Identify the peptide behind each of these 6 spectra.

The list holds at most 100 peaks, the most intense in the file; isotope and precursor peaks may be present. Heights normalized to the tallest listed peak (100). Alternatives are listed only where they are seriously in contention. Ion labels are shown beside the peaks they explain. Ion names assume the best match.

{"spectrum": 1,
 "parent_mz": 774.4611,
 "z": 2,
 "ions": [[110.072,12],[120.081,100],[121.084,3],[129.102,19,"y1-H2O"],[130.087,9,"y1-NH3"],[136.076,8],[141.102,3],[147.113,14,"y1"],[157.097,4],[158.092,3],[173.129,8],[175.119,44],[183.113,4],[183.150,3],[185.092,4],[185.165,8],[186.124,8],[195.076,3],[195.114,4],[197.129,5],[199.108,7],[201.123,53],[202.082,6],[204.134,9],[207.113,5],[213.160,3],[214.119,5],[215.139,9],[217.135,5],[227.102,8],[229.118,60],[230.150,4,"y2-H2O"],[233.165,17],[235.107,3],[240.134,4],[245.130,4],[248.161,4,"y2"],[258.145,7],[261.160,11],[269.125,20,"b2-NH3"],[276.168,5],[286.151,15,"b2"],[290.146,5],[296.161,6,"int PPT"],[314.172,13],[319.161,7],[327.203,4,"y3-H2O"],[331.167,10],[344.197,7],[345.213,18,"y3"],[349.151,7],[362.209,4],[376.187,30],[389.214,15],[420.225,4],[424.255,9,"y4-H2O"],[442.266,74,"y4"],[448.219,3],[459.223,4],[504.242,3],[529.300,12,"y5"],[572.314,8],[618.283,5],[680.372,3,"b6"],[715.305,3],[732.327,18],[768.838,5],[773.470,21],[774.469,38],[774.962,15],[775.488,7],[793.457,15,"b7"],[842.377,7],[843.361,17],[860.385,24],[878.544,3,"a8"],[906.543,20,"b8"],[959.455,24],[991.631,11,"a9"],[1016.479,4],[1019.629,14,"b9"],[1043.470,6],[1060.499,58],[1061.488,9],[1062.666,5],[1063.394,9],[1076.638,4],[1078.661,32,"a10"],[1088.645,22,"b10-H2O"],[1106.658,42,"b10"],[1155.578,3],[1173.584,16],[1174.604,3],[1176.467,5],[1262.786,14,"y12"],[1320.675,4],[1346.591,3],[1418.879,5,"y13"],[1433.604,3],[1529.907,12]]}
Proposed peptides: {"ERPPLSILLSPPTK": 0.99}
PTMs: none; Mass error: -0.4 ppm; Measured neutral mass: 1546.908 Da

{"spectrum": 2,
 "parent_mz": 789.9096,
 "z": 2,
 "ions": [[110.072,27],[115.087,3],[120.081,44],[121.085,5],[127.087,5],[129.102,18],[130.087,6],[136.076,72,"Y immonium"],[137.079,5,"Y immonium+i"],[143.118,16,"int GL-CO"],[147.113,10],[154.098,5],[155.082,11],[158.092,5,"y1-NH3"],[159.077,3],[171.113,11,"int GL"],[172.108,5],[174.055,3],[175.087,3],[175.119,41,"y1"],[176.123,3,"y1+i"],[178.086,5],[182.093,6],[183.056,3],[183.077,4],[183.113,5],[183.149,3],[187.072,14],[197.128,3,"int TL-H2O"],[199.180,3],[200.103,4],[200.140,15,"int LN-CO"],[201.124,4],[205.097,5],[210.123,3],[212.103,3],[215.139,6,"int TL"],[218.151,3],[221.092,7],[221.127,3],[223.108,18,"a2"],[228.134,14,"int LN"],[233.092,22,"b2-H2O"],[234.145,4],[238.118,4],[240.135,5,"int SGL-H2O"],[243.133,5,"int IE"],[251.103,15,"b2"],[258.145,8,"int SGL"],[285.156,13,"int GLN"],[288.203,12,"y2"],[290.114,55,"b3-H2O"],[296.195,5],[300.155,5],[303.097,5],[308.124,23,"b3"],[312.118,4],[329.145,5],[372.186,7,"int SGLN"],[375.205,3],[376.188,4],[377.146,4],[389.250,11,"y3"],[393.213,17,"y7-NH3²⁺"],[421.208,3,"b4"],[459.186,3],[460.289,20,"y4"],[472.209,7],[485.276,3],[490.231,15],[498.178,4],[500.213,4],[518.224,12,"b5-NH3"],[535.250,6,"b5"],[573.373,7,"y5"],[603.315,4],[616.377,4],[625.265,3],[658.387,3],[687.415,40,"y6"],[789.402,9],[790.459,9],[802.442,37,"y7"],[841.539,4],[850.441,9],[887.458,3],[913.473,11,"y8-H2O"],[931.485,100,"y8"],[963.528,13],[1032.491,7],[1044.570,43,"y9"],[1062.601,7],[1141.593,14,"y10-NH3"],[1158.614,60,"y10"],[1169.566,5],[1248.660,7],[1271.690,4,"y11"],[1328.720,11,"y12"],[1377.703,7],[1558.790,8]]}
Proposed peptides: {"YSGLNIEDNIATLR": 0.99}
PTMs: none; Mass error: -0.2 ppm; Measured neutral mass: 1577.805 Da

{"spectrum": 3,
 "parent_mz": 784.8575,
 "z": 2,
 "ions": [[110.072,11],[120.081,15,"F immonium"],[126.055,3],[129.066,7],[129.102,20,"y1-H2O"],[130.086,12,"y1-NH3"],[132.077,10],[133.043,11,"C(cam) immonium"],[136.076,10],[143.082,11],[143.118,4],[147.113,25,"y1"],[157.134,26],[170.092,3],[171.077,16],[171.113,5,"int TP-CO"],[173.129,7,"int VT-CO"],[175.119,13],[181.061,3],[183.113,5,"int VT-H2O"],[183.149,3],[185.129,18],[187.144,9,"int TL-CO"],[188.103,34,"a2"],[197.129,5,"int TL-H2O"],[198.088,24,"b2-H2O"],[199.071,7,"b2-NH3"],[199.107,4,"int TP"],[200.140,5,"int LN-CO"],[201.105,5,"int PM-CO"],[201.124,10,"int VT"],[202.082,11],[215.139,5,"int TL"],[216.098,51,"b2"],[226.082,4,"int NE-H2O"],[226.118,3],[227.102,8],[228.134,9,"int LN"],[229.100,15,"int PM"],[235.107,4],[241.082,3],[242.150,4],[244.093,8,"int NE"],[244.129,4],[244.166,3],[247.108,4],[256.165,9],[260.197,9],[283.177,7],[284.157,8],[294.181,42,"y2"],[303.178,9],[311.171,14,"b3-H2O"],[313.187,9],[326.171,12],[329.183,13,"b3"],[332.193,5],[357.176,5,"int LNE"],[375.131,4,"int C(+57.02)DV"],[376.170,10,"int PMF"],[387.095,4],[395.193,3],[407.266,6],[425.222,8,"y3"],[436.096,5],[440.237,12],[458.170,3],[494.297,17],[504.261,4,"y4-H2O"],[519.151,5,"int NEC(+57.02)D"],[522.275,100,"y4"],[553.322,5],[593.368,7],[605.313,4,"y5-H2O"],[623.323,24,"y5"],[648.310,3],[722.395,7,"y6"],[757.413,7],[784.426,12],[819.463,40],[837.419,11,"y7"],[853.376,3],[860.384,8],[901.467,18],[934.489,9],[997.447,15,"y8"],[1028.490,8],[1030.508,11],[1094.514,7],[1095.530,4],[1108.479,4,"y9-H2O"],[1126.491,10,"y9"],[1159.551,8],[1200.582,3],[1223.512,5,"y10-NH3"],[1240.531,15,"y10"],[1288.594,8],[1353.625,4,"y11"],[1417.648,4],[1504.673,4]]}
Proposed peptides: {"NTLNEC(+57.02)DVTPMFK": 0.99}
PTMs: carbamidomethylation on C6; Mass error: -0.4 ppm; Measured neutral mass: 1567.700 Da

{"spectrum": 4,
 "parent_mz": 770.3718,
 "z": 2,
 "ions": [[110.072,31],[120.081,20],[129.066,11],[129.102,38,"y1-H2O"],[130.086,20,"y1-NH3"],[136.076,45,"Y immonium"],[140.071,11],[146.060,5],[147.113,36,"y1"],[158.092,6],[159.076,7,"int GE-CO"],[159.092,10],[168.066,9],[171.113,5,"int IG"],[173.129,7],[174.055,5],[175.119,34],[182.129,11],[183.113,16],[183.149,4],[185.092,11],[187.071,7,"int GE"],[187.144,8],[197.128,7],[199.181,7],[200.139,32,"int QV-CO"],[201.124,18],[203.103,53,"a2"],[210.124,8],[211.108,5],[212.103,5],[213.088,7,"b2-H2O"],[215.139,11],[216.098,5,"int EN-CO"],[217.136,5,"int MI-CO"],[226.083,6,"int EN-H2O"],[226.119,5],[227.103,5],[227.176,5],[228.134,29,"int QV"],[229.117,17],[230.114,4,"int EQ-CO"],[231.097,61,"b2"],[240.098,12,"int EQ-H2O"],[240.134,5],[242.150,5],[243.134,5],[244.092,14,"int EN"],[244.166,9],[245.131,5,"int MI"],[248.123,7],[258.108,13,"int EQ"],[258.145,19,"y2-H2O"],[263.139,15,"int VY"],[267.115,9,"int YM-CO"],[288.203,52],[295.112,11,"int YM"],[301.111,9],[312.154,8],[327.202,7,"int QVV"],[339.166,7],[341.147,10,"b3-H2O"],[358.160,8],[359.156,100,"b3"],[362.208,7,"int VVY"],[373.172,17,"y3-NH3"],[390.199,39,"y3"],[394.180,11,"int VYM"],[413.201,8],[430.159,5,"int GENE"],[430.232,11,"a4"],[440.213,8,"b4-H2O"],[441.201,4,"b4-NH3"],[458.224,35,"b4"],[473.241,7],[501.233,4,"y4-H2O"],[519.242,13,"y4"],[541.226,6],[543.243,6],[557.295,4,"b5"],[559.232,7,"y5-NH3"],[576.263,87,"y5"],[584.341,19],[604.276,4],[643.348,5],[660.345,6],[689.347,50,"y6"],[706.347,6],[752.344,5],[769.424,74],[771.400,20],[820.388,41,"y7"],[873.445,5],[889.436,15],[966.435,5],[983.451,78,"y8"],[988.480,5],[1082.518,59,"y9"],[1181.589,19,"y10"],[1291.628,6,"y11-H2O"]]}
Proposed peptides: {"TEQVVYMIGENEK": 0.99}
PTMs: none; Mass error: +0.3 ppm; Protein's organism: Spodoptera frugiperda; Measured neutral mass: 1538.729 Da

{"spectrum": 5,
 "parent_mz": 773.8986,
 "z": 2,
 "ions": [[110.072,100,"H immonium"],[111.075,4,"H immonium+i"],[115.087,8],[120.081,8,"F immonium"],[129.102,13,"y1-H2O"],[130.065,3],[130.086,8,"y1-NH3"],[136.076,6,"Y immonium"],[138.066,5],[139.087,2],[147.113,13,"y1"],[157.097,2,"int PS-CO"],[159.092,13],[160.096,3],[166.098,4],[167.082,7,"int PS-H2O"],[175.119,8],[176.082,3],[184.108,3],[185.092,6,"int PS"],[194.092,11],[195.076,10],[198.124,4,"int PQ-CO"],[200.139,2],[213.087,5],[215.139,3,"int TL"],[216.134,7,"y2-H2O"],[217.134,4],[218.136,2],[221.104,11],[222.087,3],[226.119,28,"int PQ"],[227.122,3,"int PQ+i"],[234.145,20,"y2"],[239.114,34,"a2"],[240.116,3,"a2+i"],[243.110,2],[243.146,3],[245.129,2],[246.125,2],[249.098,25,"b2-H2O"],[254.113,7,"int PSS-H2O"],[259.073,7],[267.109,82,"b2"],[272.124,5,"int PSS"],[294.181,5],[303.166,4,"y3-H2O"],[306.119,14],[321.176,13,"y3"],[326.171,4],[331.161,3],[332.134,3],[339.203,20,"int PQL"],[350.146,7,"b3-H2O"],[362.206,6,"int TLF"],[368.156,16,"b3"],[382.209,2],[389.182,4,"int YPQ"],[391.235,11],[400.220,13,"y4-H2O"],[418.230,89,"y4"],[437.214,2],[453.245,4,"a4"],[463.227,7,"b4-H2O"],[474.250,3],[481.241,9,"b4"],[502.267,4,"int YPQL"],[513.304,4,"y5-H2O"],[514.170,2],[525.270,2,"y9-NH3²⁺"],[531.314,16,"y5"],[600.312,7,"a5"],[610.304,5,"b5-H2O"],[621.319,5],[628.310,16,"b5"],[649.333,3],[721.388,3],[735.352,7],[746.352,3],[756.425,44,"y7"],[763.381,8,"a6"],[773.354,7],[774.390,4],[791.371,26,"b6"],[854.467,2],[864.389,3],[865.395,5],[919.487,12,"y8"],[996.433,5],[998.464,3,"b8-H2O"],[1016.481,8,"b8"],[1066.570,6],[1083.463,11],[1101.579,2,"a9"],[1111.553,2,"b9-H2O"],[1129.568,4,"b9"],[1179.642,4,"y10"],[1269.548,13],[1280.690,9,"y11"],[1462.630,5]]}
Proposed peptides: {"HETLFYPQLPSSK": 0.99}
PTMs: none; Mass error: -0.1 ppm; Measured neutral mass: 1545.783 Da

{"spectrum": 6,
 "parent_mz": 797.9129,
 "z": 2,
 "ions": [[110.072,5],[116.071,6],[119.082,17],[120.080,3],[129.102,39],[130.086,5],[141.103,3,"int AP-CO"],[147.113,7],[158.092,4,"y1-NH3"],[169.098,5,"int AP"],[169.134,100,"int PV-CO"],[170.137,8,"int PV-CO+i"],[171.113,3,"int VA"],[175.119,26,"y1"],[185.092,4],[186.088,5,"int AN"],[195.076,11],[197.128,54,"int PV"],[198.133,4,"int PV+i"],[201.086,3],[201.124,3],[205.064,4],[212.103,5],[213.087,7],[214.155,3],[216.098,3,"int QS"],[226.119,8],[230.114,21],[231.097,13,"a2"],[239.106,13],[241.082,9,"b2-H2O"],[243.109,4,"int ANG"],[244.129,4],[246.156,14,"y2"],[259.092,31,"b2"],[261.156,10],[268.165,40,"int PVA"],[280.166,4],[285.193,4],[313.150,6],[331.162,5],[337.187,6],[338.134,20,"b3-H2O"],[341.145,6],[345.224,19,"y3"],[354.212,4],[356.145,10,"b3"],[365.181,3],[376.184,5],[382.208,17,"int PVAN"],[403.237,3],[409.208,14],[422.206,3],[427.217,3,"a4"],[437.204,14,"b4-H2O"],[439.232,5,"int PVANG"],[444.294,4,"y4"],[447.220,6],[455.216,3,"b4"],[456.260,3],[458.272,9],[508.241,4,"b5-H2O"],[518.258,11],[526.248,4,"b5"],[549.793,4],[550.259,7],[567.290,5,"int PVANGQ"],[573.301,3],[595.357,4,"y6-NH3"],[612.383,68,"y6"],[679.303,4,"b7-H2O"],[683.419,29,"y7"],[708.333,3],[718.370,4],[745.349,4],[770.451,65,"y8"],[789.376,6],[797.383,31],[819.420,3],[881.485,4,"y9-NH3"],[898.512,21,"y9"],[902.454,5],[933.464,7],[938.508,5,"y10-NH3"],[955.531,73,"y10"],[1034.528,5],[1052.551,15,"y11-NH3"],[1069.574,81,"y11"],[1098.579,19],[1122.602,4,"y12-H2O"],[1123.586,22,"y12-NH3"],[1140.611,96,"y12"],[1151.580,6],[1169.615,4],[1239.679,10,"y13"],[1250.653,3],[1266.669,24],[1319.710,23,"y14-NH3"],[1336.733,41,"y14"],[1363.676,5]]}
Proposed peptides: {"EEPVANGQSAPAVVAR": 0.99}
PTMs: none; Mass error: +0.1 ppm; Measured neutral mass: 1593.811 Da

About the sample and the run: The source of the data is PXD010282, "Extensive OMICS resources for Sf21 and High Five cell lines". Species listed for the study: Spodoptera frugiperda and Trichoplusia ni. Digest: trypsin. Note that fragments of known charge are reported as if singly charged.